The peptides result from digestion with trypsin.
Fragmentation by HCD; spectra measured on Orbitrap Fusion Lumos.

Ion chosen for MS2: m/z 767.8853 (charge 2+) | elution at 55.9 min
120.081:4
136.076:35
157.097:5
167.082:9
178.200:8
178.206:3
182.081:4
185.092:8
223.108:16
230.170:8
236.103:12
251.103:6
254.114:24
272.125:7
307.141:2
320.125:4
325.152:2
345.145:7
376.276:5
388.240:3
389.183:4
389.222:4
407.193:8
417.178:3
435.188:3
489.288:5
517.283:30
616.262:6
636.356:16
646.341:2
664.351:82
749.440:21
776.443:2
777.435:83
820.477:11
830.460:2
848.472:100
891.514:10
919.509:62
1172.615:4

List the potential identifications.
* (tmt)-GTEFLAAPSSYY (0.99)

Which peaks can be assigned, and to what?
120.081 imm(F); 136.076 imm(Y); 157.097 int PS-CO; 167.082 int PS-H2O; 182.081 y1; 185.092 int PS; 223.108 int SY-CO; 230.170 intact tag; 251.103 int SY; 254.114 int PSS-H2O; 272.125 int PSS; 345.145 y2; 388.240 b2; 435.188 int PSSY; 489.288 a3; 517.283 b3; 616.262 y5; 636.356 a4; 646.341 b4-H2O; 664.351 b4; 749.440 a5; 777.435 b5; 820.477 a6; 830.460 b6-H2O; 848.472 b6; 891.514 a7; 919.509 b7; 1172.615 b10-H2O

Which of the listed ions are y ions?
y1, y2 and y5.